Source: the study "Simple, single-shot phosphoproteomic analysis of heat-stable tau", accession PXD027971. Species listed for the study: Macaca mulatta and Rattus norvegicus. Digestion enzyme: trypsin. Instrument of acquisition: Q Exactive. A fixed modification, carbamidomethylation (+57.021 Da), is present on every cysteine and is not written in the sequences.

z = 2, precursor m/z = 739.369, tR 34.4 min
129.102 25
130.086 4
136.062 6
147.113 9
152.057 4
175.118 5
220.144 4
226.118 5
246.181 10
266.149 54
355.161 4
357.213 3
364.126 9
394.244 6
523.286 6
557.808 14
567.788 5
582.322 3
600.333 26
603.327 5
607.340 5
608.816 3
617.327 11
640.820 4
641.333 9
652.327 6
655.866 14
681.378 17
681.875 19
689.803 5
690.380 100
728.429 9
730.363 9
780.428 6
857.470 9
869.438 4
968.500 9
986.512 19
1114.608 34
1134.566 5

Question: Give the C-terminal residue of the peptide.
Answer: That is lysine (K).

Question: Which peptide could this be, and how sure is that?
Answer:
#1 S[+79.9663]PVKEEKPQEVK (confidence 0.99)

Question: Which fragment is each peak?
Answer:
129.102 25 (y1-H2O)
130.086 4 (y1-NH3)
136.062 6 (unknown)
147.113 9 (y1)
152.057 4 (unknown)
175.118 5 (unknown)
220.144 4 (unknown)
226.118 5 (int. PQ)
246.181 10 (y2)
266.149 54 (b3-H3PO4)
355.161 4 (int. PQE)
357.213 3 (y3-H2O)
364.126 9 (b3)
394.244 6 (b4-H3PO4)
523.286 6 (b5-H3PO4)
557.808 14 (y9²⁺)
567.788 5 (b10-H3PO4²⁺)
582.322 3 (y5-H2O)
600.333 26 (y5)
603.327 5 (unknown)
607.340 5 (y10²⁺)
608.816 3 (unknown)
617.327 11 (b11-H3PO4²⁺)
640.820 4 (unknown)
641.333 9 (unknown)
652.327 6 (b6-H3PO4)
655.866 14 (y11²⁺)
681.378 17 (unknown)
681.875 19 (unknown)
689.803 5 (unknown)
690.380 100 (prec-H3PO4²⁺)
728.429 9 (y6)
730.363 9 (prec-H2O²⁺)
780.428 6 (b7-H3PO4)
857.470 9 (y7)
869.438 4 (unknown)
968.500 9 (y8-H2O)
986.512 19 (y8)
1114.608 34 (y9)
1134.566 5 (b10-H3PO4)

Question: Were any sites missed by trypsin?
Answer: The missed-cleavage count is 1, with no cut after K4.